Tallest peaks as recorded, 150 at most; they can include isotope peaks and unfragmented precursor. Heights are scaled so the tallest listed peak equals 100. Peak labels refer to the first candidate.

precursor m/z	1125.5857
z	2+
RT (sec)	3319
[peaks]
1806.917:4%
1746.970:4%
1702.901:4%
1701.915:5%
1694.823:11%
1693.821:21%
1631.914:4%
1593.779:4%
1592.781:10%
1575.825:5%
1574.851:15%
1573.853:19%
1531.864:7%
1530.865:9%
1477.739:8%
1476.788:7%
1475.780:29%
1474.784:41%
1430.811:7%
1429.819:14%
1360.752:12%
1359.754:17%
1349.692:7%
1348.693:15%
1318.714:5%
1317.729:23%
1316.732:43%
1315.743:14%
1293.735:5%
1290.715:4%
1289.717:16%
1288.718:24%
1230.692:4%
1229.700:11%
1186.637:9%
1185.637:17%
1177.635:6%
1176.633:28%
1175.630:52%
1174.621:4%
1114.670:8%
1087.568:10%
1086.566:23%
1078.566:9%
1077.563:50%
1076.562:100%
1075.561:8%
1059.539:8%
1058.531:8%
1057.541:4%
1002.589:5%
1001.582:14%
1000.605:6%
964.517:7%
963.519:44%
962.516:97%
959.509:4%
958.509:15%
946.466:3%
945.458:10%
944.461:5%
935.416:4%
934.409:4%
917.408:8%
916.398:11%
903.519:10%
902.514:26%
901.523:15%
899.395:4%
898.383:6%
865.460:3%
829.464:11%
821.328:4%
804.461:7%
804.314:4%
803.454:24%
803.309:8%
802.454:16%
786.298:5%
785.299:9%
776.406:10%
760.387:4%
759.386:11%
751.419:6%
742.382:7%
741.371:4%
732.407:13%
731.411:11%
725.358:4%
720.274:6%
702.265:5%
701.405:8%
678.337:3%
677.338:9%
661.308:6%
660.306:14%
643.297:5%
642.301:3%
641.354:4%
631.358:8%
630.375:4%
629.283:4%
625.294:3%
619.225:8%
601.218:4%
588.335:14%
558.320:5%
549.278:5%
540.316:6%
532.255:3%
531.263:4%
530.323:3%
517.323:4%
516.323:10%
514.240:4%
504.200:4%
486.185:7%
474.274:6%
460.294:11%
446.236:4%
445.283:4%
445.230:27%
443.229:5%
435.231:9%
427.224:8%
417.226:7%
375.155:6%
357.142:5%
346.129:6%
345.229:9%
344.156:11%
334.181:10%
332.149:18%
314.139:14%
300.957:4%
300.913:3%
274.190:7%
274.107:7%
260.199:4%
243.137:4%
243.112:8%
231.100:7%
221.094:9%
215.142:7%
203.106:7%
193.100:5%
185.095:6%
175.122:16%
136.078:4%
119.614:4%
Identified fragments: y1+ +R = 175.122 | y2+ +V = 274.190 | y4+ +SV = 460.294 | y6+ +YQ = 751.419 | y7+ +N = 865.460 | y8+ +P = 962.516 | y9+ +N = 1076.562 | y10+ +V = 1175.630 | y11+ +L = 1288.718 | y12+ +A = 1359.754 | y13+ +D = 1474.784 | y14+ +V = 1573.853 | y15+ +Q = 1701.915 | b2+ +GY = 221.094 | b3+ +I = 334.181 | b4+ +T = 435.231 | b5+ +N = 549.278 | b6+ +Q = 677.338 | b7+ +V = 776.406 | b10+ +DAL = 1075.561 | b11+ +V = 1174.621 | y9-NH3+ = 1059.539 | b5-H2O+ = 531.263 | b6-NH3+ = 660.306 | b9-H2O+ = 944.461 | b10-H2O+ = 1057.541 | b10-NH3+ = 1058.531 | a2+ = 193.100 | internal IT = 215.142 | internal NQ = 243.112 | internal TNQV = 443.229 | Imm-Y = 136.078 | b6-NH3+ isotope = 661.308 | b6+ isotope = 678.337 | y8+ isotope = 963.519 | y8+ 2nd isotope = 964.517 | y9+ isotope = 1077.563 | y9+ 2nd isotope = 1078.566 | y10+ isotope = 1176.633 | y10+ 2nd isotope = 1177.635 | y11+ isotope = 1289.717 | y11+ 2nd isotope = 1290.715 | y12+ isotope = 1360.752 | y13+ isotope = 1475.780 | y13+ 2nd isotope = 1476.788 | y14+ isotope = 1574.851
Best hit: GYITNQVDALVNPNYQSVVR
Confidence in the match: fairly high
Mods: none
Molecular formula: C99H156N28O32
Precursor mass error: +5.7 ppm
Bonds covered: 16 of 19
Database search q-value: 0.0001
From protein: ATP-binding cassette domain-containing protein (C122C_0971, A0A9Q3SYP0)
Position in protein: 290-309
Organism: Leuconostoc gasicomitatum
Precursor neutral mass: 2249.157 Da
Residues whose order the peaks leave open: G1-Y2, Y15-Q16, S17-V18
Probably mixed in: SGETEDTTISDLVVATNAGQIK [z=2] - y2+ = 260.199 | b3+ = 274.107 | b4+ = 375.155 | y4+ = 445.283 | b5+ = 504.200 | y5+ = 516.323 | b6+ = 619.225 | b7+ = 720.274 | y7+ = 731.411 | y8+ = 802.454 | b8+ = 821.328 | y9+ = 901.523 | b9+ = 934.409 | y13+ = 1315.743

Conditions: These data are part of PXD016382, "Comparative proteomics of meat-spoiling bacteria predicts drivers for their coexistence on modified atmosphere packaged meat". Five meat-spoiling bacteria (Brochothrix thermosphacta and four lactic acid bacteria of the genera Carnobacterium and Leuconostoc) were grown in a meat simulation medium under constant aeration with air, 100% N2, 30% CO2/70% O2 or 30% CO2/70% N2. The study asks how oxygen and carbon dioxide reshape each species' proteome, using label-free quantitative proteomics of exponential-phase cells from triplicate cultures. Sample conditions: material: bacterial cells; medium: meat simulation medium; time: exponential growth phase. Cleavage enzyme: trypsin. MS/MS on Q Exactive HF-X, fragmentation by HCD.